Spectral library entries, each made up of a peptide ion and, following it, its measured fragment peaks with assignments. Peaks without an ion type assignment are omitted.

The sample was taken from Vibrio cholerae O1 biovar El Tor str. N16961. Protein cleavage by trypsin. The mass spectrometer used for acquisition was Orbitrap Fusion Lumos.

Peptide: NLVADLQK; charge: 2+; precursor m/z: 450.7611
129.103 45 y1-H2O
130.087 14 y1-NH3
147.113 23 y1
200.140 100 a2
228.135 29 b2
258.144 12 y2-NH3
286.140 14 internal VAD
388.255 17 y3
503.283 13 y4
574.321 51 y5
673.390 67 y6
Probability correct: 0.99

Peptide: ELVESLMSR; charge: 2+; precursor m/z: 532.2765
102.055 8 a1
175.119 24 y1
201.124 12 internal SL
215.139 59 a2
225.123 10 b2-H2O
229.118 17 internal VE
243.134 31 b2
262.152 24 y2
324.192 14 b3-H2O
393.192 20 y3
506.277 19 y4
593.308 75 y5
704.340 18 y6-H2O
722.351 100 y6
821.420 73 y7
Probability correct: 0.99

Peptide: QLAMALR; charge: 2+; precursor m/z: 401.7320
158.093 14 y1-NH3
175.119 94 y1
214.155 47 a2
224.139 22 b2-H2O
359.240 63 y3
392.727 29 precursor-H2O 2+
490.279 15 y4
561.315 100 y5
674.399 18 y6
Probability correct: 0.95